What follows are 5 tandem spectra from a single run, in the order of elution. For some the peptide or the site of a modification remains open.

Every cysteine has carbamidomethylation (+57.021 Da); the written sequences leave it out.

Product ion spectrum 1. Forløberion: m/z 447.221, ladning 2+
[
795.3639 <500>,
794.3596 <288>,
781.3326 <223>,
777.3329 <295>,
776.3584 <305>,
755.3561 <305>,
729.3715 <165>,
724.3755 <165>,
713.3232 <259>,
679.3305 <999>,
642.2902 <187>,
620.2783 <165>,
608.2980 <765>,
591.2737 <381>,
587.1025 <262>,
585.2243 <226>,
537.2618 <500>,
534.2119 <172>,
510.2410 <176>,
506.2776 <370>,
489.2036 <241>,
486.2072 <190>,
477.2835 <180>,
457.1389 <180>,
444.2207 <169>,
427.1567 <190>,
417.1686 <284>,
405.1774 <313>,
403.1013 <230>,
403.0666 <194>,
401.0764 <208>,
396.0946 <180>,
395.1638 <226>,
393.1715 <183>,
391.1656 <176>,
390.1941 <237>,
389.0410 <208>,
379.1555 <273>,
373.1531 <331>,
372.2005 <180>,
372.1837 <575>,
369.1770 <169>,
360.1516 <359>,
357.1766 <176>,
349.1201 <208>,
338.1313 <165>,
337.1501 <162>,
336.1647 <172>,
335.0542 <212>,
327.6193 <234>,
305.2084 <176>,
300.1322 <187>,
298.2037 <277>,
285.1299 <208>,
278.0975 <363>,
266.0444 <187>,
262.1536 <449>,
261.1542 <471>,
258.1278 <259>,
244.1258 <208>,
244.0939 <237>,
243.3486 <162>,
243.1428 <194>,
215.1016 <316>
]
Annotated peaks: y2 +NK 261.1542, y3 +E 390.1941, y4 +F 537.2618, y5 +A 608.2980, y6 +A 679.3305, y7 +D 794.3596, b2 +VD 215.1016, b4 +AA 357.1766, y2-H2O 243.1428, y2-NH3 244.1258, y3-H2O 372.1837, y5-NH3 591.2737, y7-H2O 776.3584, y7-NH3 777.3329
Candidates, best first:
1. VDAAFENK | confident
PTMs: none | Elemental formula: C39H60N10O14 | Calculated monoisotopic mass: 892.4290 Da | Observed mass: 892.427 Da | Residues the ladder does not order: N7-K8

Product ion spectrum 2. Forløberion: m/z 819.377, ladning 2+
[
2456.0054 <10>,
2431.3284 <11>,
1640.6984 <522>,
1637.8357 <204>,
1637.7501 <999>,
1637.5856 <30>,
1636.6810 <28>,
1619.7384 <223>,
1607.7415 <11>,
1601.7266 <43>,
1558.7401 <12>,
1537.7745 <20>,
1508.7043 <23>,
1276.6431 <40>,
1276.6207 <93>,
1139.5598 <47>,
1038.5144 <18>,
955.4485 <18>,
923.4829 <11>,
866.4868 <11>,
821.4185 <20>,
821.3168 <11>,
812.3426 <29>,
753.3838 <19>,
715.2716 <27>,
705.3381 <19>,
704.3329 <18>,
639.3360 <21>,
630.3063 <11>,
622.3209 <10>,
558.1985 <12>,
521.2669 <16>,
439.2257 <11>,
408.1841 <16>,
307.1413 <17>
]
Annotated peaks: y3 +TYR 439.2257, y5 +SL 639.3360, y6 +N 753.3838, y8 +GI 923.4829, y9 +D 1038.5144, y10 +T 1139.5598, y11 +H 1276.6207, y12^2 +M 704.3329, y13 +T 1508.7043, b6 715.2716, y5-NH3 622.3209, y11-NH3^2 630.3063, p 1637.7501
Candidates, best first:
1. ETMHTDGINSLTYR | probable
PTMs: none | Elemental formula: C68H108N20O25S | Calculated monoisotopic mass: 1636.7515 Da | Observed mass: 1636.739 Da | Residues the ladder does not order: G7-I8, S10-L11, T12-R14

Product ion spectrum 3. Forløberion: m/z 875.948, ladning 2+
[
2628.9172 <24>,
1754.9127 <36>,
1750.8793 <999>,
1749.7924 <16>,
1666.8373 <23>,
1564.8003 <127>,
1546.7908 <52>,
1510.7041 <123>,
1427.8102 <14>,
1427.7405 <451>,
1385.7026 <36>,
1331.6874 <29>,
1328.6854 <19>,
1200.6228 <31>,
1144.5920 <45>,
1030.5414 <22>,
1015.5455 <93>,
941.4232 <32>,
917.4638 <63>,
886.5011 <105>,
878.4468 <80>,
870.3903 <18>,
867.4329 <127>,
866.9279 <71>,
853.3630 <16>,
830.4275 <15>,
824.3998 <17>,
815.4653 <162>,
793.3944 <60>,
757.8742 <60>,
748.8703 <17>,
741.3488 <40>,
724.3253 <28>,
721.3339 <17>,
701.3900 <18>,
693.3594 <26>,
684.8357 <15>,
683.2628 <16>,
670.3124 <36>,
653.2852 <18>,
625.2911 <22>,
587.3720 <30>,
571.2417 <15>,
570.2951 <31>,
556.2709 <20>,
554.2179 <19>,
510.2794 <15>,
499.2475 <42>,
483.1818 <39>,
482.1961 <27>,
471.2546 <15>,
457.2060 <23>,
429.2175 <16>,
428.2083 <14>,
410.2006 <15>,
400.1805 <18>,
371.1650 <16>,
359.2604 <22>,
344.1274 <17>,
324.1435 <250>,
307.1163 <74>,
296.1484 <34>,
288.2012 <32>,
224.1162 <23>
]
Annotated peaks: y2 +IR 288.2012, y6 701.3900, y7 +E 830.4275, y8 +S 917.4638, y9 +I 1030.5414, y10 +N 1144.5920, y13 +PSV 1427.7405, y14 +H 1564.8003, b2 +WH 324.1435, b6 721.3339, y14-H2O 1546.7908, a2 296.1484, p-NH3^2 867.4329, p 1750.8793, internal EVQA 428.2083
Candidates, best first:
1. WHPSVNISEVQADIR | confident
PTMs: none | Elemental formula: C77H119N23O24 | Calculated monoisotopic mass: 1749.8798 Da | Observed mass: 1749.881 Da | Residues the ladder does not order: P3-V5, V10-D13, I14-R15

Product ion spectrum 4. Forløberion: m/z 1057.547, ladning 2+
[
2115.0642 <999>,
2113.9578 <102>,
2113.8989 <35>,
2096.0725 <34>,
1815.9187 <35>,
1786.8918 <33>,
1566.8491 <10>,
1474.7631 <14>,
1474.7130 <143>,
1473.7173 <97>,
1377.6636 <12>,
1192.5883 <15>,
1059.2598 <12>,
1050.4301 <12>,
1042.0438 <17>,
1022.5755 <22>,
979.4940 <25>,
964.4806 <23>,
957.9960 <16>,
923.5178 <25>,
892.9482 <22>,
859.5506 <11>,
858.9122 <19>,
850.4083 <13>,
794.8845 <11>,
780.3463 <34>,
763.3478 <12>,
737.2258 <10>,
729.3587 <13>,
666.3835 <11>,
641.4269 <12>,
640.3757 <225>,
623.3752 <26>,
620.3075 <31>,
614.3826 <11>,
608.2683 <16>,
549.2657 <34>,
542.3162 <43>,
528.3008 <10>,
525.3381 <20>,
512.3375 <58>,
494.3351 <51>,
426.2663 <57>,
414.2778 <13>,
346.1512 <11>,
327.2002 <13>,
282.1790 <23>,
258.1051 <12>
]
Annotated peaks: y15 1473.7173, b5 512.3375, b10 1022.5755, b3-H2O 282.1790, y15+i 1474.7130
Candidates, best first:
1. VTVVIEPGQVDGTTVANGMVK | probable
PTMs: none | Elemental formula: C91H156N24O31S | Calculated monoisotopic mass: 2113.1089 Da | Observed mass: 2113.079 Da | Residues the ladder does not order: V1-I5, P7-V10, D11-K21

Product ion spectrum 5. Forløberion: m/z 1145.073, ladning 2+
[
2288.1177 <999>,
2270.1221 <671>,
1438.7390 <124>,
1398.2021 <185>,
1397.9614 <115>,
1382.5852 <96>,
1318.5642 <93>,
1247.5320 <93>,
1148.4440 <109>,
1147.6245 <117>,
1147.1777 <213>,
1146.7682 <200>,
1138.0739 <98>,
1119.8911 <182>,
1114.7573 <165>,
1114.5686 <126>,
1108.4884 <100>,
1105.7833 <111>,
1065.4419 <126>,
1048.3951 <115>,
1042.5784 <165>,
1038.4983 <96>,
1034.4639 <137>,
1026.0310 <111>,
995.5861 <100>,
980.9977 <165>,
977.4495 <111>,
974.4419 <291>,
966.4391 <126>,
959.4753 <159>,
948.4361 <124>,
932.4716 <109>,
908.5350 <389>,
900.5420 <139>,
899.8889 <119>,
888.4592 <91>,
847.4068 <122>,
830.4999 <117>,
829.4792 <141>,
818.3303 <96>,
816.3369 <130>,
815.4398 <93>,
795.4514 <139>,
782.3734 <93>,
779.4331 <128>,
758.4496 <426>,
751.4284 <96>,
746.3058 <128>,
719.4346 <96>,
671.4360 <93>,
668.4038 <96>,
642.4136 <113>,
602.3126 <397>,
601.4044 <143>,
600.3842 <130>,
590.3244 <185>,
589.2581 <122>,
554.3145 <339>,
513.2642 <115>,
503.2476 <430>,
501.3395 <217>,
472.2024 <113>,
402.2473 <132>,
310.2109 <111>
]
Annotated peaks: y6 590.3244, y9 +EEE 977.4495, y10 +M 1108.4884, b6 668.4038, y18-NH3^2 966.4391, b7-NH3 779.4331
Candidates, best first:
1. ALRDVLQLSANMEEEGTGISR | possible
Observed mass: 2288.131 Da

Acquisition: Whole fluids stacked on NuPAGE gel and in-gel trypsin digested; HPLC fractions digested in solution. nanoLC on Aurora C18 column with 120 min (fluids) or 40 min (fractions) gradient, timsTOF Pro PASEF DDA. The enzyme used for digestion was trypsin. These spectra were measured on timsTOF Pro.